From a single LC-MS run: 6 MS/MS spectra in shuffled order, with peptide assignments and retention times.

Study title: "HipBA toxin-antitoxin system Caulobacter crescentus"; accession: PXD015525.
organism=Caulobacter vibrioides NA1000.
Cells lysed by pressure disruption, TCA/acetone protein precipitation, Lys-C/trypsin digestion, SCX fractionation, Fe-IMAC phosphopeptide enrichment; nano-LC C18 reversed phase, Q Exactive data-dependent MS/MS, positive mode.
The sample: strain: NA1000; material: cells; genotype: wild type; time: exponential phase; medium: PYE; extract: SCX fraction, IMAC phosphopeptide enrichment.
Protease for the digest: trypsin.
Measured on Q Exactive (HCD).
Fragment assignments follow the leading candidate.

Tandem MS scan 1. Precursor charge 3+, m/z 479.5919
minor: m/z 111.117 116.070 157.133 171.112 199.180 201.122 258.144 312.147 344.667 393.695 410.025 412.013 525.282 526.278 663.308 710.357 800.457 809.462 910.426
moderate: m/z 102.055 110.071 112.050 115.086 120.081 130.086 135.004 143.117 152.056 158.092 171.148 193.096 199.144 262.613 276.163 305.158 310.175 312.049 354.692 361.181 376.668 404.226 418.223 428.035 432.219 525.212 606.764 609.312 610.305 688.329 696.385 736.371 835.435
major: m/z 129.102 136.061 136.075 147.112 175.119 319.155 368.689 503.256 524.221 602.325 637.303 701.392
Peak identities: [(175.119, "y1 +R"), (361.181, "y3 +AD"), (432.219, "y4 +A"), (503.256, "y5 +A"), (602.325, "y6 +V"), (701.392, "y7 +V"), (800.457, "y8 +V"), (524.221, "b4"), (262.613, "b4++"), (637.303, "b5 +L"), (319.155, "b5++"), (736.371, "b6 +V"), (368.689, "b6++"), (835.435, "b7 +V"), (418.223, "b7++"), (158.092, "y1-NH3"), (609.312, "a5"), (143.117, "int VA-CO"), (171.112, "int VA"), (171.148, "int VV-CO"), (199.144, "int VV"), (110.071, "Imm-H")]
Match: DDRHLVVVAAADR, probability 99%
tR = 17.0 min

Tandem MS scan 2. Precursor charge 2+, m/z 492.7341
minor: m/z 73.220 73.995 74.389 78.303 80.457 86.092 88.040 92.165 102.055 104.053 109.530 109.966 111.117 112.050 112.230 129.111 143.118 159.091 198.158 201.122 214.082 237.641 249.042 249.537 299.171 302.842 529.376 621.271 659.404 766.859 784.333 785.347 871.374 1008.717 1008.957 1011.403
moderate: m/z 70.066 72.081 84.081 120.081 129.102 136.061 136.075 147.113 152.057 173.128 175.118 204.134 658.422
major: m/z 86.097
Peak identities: [(175.118, "y1 +R"), (784.333, "y5"), (871.374, "y6 +S"), (201.122, "b2 +LS"), (173.128, "a2"), (86.097, "Imm-L/I"), (102.055, "Imm-E"), (104.053, "Imm-M"), (136.075, "Imm-Y"), (159.091, "Imm-W")]
Match: LSYEMWR, probability 90%
tR = 24.3 min

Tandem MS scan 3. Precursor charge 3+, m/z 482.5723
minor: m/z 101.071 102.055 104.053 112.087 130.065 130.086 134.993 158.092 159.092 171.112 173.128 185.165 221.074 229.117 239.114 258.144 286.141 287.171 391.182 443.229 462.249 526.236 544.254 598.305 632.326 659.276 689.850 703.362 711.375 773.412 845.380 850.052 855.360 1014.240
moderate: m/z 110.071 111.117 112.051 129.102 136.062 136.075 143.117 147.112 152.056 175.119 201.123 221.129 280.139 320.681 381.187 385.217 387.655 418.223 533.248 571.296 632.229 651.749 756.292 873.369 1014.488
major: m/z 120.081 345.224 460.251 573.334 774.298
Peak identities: [(175.119, "y1 +R"), (345.224, "y3 +GL"), (460.251, "y4 +D"), (573.334, "y5 +L"), (287.171, "y5++"), (280.139, "b3 +AAH"), (381.187, "b4 +T"), (544.254, "b5 +Y"), (659.276, "b6 +D"), (774.298, "b7 +D"), (387.655, "b7++"), (873.369, "b8 +V"), (158.092, "y1-NH3"), (385.217, "y7-H2O++"), (526.236, "b5-H2O"), (756.292, "b7-H2O"), (855.360, "b8-H2O"), (845.380, "a8"), (143.117, "int GL-CO"), (171.112, "int GL"), (201.123, "int LD-CO"), (229.117, "int LD"), (239.114, "int HT"), (286.141, "int LDG"), (110.071, "Imm-H"), (112.087, "Imm-R-NH3"), (136.075, "Imm-Y")]
Match: AAHTYDDVLDGLR, probability 99%
tR = 23.4 min

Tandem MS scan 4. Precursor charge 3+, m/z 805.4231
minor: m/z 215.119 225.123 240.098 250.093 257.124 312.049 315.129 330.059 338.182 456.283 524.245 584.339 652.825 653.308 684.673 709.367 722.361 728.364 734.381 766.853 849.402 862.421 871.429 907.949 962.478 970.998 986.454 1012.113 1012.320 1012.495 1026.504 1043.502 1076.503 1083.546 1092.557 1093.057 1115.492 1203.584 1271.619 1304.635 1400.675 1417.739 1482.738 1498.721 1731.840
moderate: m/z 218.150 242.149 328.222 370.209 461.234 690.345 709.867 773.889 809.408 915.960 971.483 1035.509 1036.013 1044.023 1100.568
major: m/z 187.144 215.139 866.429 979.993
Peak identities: [(218.150, "y2 +AK"), (461.234, "y4 +NE"), (1203.584, "y11"), (1304.635, "y12 +T"), (652.825, "y12++"), (1417.739, "y13 +L"), (709.367, "y13++"), (773.889, "y14++ +E"), (809.408, "y15++ +A"), (1731.840, "y16 +N"), (866.429, "y16++"), (915.960, "y17++ +V"), (979.993, "y18++ +Q"), (1044.023, "y19++ +Q"), (1100.568, "y20++ +I"), (215.139, "b2 +TI"), (328.222, "b3 +I"), (456.283, "b4 +Q"), (584.339, "b5 +Q"), (970.998, "y18-H2O++"), (971.483, "y18-NH3++"), (1035.509, "y19-NH3++"), (187.144, "a2"), (242.149, "int IQ"), (257.124, "int QQ"), (315.129, "int NAE"), (370.209, "int IQQ"), (1036.013, "y19-NH3++ iso1")]
Match: TIIQQVNAELTGERTALDNEAK, probability 99%
tR = 28.5 min

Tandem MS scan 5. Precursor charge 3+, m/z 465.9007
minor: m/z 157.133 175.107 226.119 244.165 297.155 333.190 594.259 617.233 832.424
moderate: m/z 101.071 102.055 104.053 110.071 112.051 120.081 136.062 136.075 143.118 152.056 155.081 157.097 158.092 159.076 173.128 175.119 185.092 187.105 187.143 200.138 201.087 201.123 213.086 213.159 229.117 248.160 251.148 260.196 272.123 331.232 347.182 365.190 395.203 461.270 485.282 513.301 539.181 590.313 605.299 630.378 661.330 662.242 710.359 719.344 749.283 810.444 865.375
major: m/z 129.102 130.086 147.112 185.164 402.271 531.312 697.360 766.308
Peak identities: [(147.112, "y1 +K"), (260.196, "y2 +L"), (331.232, "y3 +A"), (402.271, "y4 +A"), (531.312, "y5 +E"), (630.378, "y6 +V"), (365.190, "b3 +NLH"), (594.259, "b5 +ND"), (766.308, "b7 +GD"), (865.375, "b8 +V"), (129.102, "y1-H2O"), (130.086, "y1-NH3"), (513.301, "y5-H2O"), (347.182, "b3-H2O"), (749.283, "b7-NH3"), (200.138, "a2"), (272.123, "int GDV"), (102.055, "Imm-E"), (110.071, "Imm-H")]
Match: NLHNDGDVEAALK, probability 99%
tR = 17.1 min

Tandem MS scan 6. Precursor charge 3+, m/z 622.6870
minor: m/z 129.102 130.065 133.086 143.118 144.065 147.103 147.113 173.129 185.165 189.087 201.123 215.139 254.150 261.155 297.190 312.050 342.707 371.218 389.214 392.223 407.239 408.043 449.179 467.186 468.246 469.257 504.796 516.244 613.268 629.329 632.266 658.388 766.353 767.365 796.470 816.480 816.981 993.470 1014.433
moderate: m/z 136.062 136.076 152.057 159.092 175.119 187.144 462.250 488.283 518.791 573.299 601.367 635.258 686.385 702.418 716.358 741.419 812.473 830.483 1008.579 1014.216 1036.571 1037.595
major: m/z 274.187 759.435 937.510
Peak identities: [(175.119, "y1 +R"), (274.187, "y2 +V"), (389.214, "y3 +D"), (488.283, "y4 +V"), (601.367, "y5 +I"), (702.418, "y6 +T"), (759.435, "y7 +G"), (573.299, "b5"), (686.385, "b6 +L"), (392.223, "b7++ +P"), (937.510, "b9 +PG"), (469.257, "b9++"), (1036.571, "b10 +V"), (518.791, "b10++"), (342.707, "y6-H2O++"), (741.419, "y7-H2O"), (371.218, "y7-H2O++"), (816.480, "y16-H2O++"), (816.981, "y16-NH3++"), (189.087, "a2"), (658.388, "a6"), (1008.579, "a10"), (173.129, "int SL-CO"), (187.144, "int TI-CO"), (201.123, "int SL"), (215.139, "int TI"), (254.150, "int PGV")]
Match: DTSLRLPPGVAGTIVDVR, probability 99%
tR = 26.5 min